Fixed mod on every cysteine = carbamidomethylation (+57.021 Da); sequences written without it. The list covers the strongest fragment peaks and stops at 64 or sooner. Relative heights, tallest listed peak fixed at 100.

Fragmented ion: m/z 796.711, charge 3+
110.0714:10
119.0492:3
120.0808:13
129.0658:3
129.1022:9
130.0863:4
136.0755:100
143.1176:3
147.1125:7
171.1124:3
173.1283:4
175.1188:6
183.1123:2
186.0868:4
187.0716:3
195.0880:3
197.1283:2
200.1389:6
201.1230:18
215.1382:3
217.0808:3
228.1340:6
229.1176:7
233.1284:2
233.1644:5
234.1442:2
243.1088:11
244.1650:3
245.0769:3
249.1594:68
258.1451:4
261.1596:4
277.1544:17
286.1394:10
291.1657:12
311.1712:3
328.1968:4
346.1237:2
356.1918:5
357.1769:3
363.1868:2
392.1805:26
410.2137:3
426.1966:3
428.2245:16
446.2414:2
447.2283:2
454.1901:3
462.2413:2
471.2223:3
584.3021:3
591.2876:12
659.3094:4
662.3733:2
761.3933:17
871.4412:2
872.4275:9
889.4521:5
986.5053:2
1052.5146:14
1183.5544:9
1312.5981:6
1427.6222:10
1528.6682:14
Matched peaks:
147.11: y1 +K
234.14: y2 +S
291.17: y3 +G
428.22: y4 +H
591.29: y5 +Y
761.39: y7 +GL
889.45: y8 +Q
1052.51: y9 +Y
1183.55: y10 +M
1312.60: y11 +E
1427.62: y12 +D
1528.67: y13 +T
277.15: b2 +YI
392.18: b3 +D
129.10: y1-18
130.09: y1-17
410.21: y4-18
871.44: y8-18
872.43: y8-17
249.16: a2
129.07: int(GA)
143.12: int(IG-28)
171.11: int(IG)
186.09: int(AN)
195.09: int(HG)
197.13: int(LT-18)
200.14: int(NL-28)
201.12: int(ID-28)
215.14: int(LT)
217.08: int(TD)
228.13: int(NL)
229.12: int(ID)
243.11: int(GAN)
245.08: int(DE)
286.14: int(DIG)
346.12: int(TDE)
356.19: int(IGAN)
357.18: int(DIGA)
110.07: imm. H
136.08: imm. Y
Plausible peptides:
1) YIDIGANLTDEMYQGLYHGSK (50%)
2) YIDIGANLTDEMYQGIYHGSK (50%)
Observed mass: 2387.111 Da

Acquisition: Species in the dataset: Spodoptera frugiperda and Trichoplusia ni. The sample: strain: Sf21; material: cells; extract: tryptic peptides, high pH reversed-phase prefractionated; method: MaxQuant Andromeda peak list, HCD FTMS. Proteins were digested with trypsin. Fragments with a clear isotope pattern were recalculated as singly charged ions.